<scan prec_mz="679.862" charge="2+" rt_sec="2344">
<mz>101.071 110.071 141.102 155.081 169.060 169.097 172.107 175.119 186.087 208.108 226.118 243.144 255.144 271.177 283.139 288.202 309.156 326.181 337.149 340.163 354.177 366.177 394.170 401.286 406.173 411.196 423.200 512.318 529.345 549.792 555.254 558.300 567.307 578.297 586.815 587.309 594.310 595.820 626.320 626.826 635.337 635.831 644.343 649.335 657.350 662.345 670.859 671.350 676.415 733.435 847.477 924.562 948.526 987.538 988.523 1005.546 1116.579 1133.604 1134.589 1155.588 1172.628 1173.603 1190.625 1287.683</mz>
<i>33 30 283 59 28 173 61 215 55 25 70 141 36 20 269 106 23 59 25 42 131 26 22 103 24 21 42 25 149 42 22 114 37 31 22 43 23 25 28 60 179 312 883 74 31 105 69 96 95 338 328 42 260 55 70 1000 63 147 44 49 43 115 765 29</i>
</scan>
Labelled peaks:
Imm-Q: 101.071
a(2): 141.102
internal-PG: 155.081
b(2): 169.097
y(1): 175.119
internal-GQ: 186.087
b(3)-H2O: 208.108
b(3): 226.118
y(2)-NH3: 271.177
internal-PGQ: 283.139
y(2): 288.202
a(4): 326.181
b(4)-NH3: 337.149
internal-PGQG: 340.163
b(4): 354.177
b(5)-NH3: 394.170
y(3): 401.286
b(5): 411.196
y(4)-NH3: 512.318
y(4): 529.345
internal-PGQGTN: 555.254
y(10)-H2O(2+): 558.300
y(10)(2+): 567.307
y(11)-H2O(2+): 586.815
y(11)-NH3(2+): 587.309
y(11)(2+): 595.820
y(12)-H2O(2+): 635.337
y(12)-NH3(2+): 635.831
y(12)(2+): 644.343
p-H2O(2+): 670.859
p-NH3(2+): 671.350
y(5): 676.415
y(6): 733.435
y(7): 847.477
y(8): 948.526
y(9)-H2O: 987.538
y(9)-NH3: 988.523
y(9): 1005.546
y(10)-NH3: 1116.579
y(10): 1133.604
y(11)-NH3: 1173.603
y(11): 1190.625
y(12): 1287.683
Ranked matches:
#1 APGQGTNGFQLLR (99%)
PTMs: none; Calculated mass: 1357.7102 Da; Intensity explained: 88%; Precursor neutral mass: 1357.709 Da; Residues whose order the peaks leave open: none

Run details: Conditions of this sample: run type: standard. Peptide fragmentation: HCD. The peptides are synthetic standards.